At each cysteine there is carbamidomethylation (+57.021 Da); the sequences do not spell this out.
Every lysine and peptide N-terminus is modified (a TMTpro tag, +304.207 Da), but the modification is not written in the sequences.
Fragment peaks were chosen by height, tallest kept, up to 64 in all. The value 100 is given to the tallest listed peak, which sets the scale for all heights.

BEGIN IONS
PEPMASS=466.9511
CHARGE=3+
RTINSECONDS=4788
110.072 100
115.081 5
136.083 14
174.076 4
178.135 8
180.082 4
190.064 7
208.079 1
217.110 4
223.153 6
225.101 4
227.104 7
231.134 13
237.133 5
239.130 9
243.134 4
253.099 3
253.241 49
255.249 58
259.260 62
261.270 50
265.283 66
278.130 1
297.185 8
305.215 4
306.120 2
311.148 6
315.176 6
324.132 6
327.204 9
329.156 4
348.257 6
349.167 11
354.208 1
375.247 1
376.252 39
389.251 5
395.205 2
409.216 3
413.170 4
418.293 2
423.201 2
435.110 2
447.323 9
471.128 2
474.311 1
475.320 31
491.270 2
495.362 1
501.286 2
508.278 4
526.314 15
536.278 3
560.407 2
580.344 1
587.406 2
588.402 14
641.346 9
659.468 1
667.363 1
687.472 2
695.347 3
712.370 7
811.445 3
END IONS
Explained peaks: y3 at 389.251, y4 at 526.314, y5 at 641.346, y6 at 712.370, y7 at 811.445, b1 at 376.252, b2 at 475.320, b3 at 588.402, b4 at 687.472, y6-NH3 at 695.347, a1 at 348.257, a2 at 447.323, a3 at 560.407, int. ADH at 324.132, int. VADH at 423.201, Imm-H at 110.072, cleaved tag at 305.215
Suggested sequence: AVLVADHLTR, secure, 99%
Mods: only the fixed ones; Molecular formula: C56[13C]7H108N16[15N]2O17; Matched intensity: 35%; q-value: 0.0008; Precursor neutral mass: 1397.831 Da

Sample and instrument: The sample was prepared from Cricetulus griseus. Sample details: run type: fraction series; strain: CHO-K1 GS; material: cells; extract: tryptic peptides, high pH reversed-phase fraction; fraction: fraction 3. The peptides come from proteins digested with trypsin. MS/MS acquired on timsTOF Pro.